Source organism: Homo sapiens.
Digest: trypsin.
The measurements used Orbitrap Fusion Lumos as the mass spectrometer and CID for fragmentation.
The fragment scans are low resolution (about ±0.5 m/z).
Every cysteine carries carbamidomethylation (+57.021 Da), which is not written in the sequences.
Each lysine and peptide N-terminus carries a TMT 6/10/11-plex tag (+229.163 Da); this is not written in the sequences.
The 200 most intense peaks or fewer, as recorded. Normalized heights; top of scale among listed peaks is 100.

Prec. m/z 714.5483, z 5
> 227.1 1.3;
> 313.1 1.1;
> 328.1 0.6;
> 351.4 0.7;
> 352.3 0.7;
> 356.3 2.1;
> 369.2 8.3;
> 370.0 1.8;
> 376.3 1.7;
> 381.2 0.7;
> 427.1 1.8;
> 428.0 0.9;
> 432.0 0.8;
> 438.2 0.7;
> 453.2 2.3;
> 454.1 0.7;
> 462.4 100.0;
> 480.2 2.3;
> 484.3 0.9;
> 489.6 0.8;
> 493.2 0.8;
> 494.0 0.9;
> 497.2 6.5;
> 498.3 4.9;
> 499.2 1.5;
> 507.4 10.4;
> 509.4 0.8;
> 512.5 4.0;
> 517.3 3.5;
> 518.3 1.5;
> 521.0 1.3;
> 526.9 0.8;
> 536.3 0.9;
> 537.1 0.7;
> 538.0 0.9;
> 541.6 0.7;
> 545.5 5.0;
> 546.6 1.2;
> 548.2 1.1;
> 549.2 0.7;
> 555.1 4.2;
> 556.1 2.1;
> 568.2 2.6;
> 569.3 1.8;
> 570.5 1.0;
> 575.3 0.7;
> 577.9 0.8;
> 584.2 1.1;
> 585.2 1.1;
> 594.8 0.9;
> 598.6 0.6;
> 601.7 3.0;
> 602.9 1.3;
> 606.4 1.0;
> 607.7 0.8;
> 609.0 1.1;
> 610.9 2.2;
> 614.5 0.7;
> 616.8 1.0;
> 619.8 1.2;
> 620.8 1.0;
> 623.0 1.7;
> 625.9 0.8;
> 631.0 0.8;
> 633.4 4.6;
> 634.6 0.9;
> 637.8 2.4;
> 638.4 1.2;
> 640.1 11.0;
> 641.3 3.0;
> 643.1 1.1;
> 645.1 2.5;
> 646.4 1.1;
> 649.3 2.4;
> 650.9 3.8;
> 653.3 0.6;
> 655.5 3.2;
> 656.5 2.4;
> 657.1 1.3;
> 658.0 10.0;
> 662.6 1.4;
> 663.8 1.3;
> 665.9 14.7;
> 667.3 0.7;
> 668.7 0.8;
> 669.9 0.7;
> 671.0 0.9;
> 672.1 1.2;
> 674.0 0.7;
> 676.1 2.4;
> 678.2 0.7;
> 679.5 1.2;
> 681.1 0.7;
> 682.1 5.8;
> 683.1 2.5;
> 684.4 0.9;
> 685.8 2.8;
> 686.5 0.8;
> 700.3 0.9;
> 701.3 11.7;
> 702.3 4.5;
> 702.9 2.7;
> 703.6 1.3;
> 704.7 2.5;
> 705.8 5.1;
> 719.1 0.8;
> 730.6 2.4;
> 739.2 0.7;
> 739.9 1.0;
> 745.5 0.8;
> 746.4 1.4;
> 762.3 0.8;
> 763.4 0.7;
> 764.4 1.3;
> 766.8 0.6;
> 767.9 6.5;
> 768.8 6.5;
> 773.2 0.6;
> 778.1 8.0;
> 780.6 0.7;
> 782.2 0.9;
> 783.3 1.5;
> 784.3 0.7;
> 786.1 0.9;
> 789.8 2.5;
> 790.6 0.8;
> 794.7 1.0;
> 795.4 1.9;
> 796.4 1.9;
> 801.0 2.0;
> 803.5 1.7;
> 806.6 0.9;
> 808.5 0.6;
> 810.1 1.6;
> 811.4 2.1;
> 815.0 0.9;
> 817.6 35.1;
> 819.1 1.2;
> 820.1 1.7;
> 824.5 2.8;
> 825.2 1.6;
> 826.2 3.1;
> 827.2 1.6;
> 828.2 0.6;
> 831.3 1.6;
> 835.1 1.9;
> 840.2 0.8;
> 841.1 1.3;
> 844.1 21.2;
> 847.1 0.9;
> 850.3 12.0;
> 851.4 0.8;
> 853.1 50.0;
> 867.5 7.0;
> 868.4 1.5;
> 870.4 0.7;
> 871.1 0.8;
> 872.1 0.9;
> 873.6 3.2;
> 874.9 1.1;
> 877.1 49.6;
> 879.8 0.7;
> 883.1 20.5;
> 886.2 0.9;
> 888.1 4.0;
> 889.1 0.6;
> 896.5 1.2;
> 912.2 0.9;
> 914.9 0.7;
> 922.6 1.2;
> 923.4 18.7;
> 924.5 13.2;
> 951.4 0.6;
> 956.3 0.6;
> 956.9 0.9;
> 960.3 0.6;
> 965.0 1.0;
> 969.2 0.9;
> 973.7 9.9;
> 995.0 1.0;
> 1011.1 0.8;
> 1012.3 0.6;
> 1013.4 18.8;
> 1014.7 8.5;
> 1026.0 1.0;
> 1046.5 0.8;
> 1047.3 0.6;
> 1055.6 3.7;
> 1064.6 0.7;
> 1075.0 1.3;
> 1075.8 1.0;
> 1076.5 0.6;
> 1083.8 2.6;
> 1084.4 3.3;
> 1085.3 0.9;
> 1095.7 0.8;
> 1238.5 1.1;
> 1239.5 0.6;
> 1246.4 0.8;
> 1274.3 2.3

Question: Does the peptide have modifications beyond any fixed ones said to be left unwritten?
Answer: Yes (phosphorylation on S17).

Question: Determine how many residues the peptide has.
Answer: 33 amino acid residues.

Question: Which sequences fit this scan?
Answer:
- GTEPSPGGTPQPSRPVS[+79.9663]PAGPPEGVPEEAQPPR, 0.95

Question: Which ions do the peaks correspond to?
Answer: 462.4 y8^2+, 853.1 y24^3+, 1013.4 b9, 923.4 y8, 924.5 y8 isotope, 701.3 b5, 507.4 b9^2+, 369.2 y3, 778.1 y22^3+, 497.2 y4, 702.3 b5 isotope, 888.1 b16^2+, 517.3 b3, 568.2 y5, 480.2 y4-NH3, 370.0 y3 isotope, 518.3 b3 isotope